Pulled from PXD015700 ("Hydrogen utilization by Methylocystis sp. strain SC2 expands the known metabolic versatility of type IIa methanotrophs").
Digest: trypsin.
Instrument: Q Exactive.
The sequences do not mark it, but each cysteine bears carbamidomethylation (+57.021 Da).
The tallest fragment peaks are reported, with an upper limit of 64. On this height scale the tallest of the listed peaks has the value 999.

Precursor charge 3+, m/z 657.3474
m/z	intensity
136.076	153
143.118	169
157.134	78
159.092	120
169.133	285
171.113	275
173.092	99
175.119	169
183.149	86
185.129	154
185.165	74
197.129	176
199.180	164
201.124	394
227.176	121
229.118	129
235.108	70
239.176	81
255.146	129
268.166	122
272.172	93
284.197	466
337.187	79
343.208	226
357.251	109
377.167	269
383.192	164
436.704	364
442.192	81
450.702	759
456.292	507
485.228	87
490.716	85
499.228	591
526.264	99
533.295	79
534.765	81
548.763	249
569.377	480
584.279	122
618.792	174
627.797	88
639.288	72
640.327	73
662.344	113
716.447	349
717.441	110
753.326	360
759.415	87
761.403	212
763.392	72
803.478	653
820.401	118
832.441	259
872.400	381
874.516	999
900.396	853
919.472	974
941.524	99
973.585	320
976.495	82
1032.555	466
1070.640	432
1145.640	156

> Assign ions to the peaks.
175.12 y1 +R
272.17 y2 +P
343.21 y3 +A
456.29 y4 +I
569.38 y5 +L
716.45 y6 +F
803.48 y7 +S
874.52 y8 +A
973.59 y9 +V
1070.64 y10 +P
639.29 b5
753.33 b6 +N
377.17 b6²⁺
900.40 b7 +F
450.70 b7²⁺
499.23 b8²⁺ +P
548.76 b9²⁺ +V
584.28 b10²⁺ +A
627.80 b11²⁺ +S
255.15 y2-NH3
442.19 b7-NH3²⁺
490.72 b8-NH3²⁺
618.79 b11-H2O²⁺
872.40 a7
143.12 internal VA-CO
157.13 internal IA-CO
169.13 internal PV-CO
171.11 internal VA
185.13 internal IA
197.13 internal PV
199.18 internal LI-CO
227.18 internal LI
235.11 internal SF
268.17 internal PVA

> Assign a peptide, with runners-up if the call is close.
THRDENFPVASFLIAPR, confident, 99%

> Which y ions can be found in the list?
y1, y2, y3, y4, y5, y6, y7, y8, y9 and y10.

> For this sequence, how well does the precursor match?
The error is +1.7 ppm, given a calculated m/z of 657.3463.

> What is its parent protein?
Squalene synthase HpnC (hpnC, A0A3G8M0D5, Methylocystis rosea), residues 11 to 27.

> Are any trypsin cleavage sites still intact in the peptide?
1, after R3.